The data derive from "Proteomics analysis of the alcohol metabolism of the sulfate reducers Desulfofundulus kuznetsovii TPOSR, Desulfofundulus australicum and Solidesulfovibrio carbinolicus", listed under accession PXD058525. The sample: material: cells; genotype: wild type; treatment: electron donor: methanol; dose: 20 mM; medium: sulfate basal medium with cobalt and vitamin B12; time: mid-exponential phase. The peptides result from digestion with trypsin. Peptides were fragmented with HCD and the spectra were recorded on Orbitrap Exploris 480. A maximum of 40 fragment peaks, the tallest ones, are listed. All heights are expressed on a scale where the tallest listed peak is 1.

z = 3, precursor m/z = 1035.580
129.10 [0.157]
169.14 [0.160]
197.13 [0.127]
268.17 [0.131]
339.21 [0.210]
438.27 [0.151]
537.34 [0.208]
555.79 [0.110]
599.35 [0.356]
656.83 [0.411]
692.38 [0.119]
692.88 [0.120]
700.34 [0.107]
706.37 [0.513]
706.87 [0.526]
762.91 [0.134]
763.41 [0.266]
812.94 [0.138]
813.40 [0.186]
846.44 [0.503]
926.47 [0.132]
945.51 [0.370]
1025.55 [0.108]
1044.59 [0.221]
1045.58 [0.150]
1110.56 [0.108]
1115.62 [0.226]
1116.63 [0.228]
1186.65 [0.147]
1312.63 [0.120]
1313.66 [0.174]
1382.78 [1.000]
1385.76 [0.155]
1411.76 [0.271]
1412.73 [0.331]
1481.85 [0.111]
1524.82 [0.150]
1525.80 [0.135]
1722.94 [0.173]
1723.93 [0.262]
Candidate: KIEDLPEGLDMAVIVVPVAAVVPSMEALAK
Probability: 90%
Other contenders: n/a
Modifications: none
Formula: C140H238N32O42S2
Calculated mass: 3103.6913 Da
Share of listed intensity explained: 71%
Bond coverage: 12 of 29
Observed mass: 3103.718 Da
Marked peaks:
y1-H2O: 129.10
VP-CO internal: 169.14
VP internal: 197.13
PVA internal: 268.17
PVAA internal: 339.21
PVAAVV internal: 537.34
b10^2: 555.79
b5: 599.35
b12^2: 656.83
b13^2: 706.37
b13^2 M+1: 706.87
b14^2: 762.91
y8: 846.44
y9: 945.51
y10: 1044.59
b10: 1110.56
y11: 1115.62
y11 M+1: 1116.63
y12: 1186.65
y14: 1382.78
y15: 1481.85
b14: 1524.82
b16: 1722.94
b16 M+1: 1723.93